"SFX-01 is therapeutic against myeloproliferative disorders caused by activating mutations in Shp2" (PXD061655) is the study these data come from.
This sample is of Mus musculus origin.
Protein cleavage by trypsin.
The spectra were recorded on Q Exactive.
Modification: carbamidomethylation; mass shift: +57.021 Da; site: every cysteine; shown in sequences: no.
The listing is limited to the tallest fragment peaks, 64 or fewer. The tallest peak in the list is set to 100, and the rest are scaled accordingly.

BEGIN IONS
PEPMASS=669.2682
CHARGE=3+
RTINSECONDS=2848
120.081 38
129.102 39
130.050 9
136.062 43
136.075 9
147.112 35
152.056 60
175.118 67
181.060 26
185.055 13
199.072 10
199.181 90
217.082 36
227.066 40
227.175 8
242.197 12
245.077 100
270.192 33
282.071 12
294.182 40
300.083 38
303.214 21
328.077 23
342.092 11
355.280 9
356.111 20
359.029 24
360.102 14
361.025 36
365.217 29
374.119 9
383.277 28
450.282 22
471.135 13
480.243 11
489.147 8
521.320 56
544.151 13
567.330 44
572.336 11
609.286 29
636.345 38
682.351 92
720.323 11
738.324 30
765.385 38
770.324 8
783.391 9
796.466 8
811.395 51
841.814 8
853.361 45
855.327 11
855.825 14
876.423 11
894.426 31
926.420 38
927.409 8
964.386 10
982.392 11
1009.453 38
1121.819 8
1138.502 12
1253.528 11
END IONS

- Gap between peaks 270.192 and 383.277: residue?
  A difference of 113.085 is observed; it matches leucine or isoleucine (L/I), residue mass 113.084.

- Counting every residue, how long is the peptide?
  It has 16 residues.

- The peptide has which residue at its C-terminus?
  It is lysine (K).

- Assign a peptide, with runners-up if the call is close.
  RILS[Phospho]DDEDEDEEDAFK (firm, 99%)

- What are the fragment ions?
  b6-H3PO4 682.351
b7-H3PO4 811.395
y7 853.361
b5-H3PO4 567.330
y2 294.182
y1-H2O 129.102
Imm-F 120.081
b8-H3PO4 926.420
y1 147.112
b2 270.192
y6 738.324
y3 365.217
y5 609.286
b3 383.277
int DDE 360.102
a2 242.197
y4 480.243
int DDE-H2O 342.092
y6-H2O 720.323
y8 982.392
y8-H2O 964.386
int EDE 374.119
a3 355.280
int DEDE 489.147

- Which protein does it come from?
  DNA excision repair protein ERCC-6-like (Ercc6l, Q8BHK9), residues 1018 to 1033.

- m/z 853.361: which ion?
  m/z: 853.361 | Ion: y7 | Description: the last 7 residues (DEEDAFK), charge 1+

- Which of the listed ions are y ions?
  y1, y2, y3, y4, y5, y6, y7 and y8.

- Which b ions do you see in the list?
  b2 and b3.